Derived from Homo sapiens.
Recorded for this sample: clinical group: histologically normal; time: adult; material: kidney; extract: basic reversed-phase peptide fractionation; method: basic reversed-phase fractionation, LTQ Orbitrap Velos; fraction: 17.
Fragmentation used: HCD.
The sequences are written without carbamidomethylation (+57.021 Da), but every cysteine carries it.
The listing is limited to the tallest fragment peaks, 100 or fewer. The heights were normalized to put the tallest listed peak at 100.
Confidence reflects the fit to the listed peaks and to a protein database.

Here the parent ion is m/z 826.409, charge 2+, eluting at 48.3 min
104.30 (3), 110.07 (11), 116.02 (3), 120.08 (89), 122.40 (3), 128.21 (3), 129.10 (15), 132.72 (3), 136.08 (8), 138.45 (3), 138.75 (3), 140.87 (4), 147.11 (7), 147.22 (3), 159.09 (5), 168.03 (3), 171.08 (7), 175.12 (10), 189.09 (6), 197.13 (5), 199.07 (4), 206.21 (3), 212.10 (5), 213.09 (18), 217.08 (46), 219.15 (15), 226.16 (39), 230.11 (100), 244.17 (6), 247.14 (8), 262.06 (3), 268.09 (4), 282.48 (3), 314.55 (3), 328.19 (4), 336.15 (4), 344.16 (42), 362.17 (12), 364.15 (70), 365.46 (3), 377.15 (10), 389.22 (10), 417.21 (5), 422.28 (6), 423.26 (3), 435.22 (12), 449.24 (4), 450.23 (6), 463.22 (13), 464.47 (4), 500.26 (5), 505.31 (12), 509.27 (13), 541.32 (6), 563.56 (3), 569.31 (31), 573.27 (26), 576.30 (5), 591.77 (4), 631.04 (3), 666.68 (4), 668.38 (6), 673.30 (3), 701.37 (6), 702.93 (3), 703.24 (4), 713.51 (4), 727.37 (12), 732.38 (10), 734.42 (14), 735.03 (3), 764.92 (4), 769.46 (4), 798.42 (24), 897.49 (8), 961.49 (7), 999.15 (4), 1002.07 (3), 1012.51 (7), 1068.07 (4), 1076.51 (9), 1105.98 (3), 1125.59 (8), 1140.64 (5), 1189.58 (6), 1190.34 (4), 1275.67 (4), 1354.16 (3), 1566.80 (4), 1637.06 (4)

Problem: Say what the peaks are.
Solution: y2+ 230.11, y3+ 377.15, y5+ 573.27, y6+ 701.37, y7+ 798.42, y8+ 961.49, y9+ 1076.51, y10+ 1189.58, b2+ 217.08, b3+ 364.15, b4+ 463.22, b5+ 576.30, b11+ 1275.67, y2-H2O+ 212.10, y2-NH3+ 213.09, y5-CH4SO+ 509.27, y7-CH4SO+ 734.42, y9-CH4SO+ 1012.51, y10-CH4SO+ 1125.59, b2-H2O+ 199.07, a2+ 189.09, a3+ 336.15, a4+ 435.22, internal PV 197.13, internal FV-CO 219.15, internal PK 226.16, internal FV 247.14, internal VLD 328.19, internal PVM(ox) 344.16, internal DFV 362.17, internal YPK 389.22, internal PKPV 422.28, internal PKPVM(ox) 569.31, imm(F) 120.08, imm(Y) 136.08

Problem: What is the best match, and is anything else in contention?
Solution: TDFVLDYPKPVM(ox)PN (prob. 99%)